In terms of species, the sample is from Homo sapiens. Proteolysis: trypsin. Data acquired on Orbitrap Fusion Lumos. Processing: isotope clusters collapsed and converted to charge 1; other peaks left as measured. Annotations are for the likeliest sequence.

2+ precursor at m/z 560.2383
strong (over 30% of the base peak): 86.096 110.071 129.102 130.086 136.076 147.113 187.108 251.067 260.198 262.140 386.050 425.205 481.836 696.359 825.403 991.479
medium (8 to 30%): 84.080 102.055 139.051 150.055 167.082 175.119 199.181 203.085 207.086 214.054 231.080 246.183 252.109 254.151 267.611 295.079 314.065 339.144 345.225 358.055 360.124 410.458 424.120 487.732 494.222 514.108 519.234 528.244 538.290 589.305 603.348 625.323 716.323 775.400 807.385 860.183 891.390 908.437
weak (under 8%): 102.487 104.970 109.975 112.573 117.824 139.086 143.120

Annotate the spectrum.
{"147.113": "y1", "262.140": "y2", "425.205": "y3", "538.290": "y4", "625.323": "y5", "696.359": "y6", "825.403": "y7", "295.079": "b2", "424.120": "b3", "129.102": "y1-H2O", "130.086": "y1-NH3", "807.385": "y7-H2O", "908.437": "y8-CH4SO", "231.080": "b2-CH4SO", "360.124": "b3-CH4SO", "528.244": "precursor-CH4SO++", "84.080": "immonium K-NH3", "86.096": "immonium L/I", "102.055": "immonium E", "136.076": "immonium Y"}

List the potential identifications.
- M(+15.99)M(+15.99)EASLYDK | 99%

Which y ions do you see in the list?
y1, y2, y3, y4, y5, y6 and y7.

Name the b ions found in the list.
b2 and b3.

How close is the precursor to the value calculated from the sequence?
theoretical_mz=560.2385; error=-0.3 ppm.

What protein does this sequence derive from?
Dedicator of cytokinesis protein 4 (DOCK4, Q8N1I0), residues 1297 to 1305.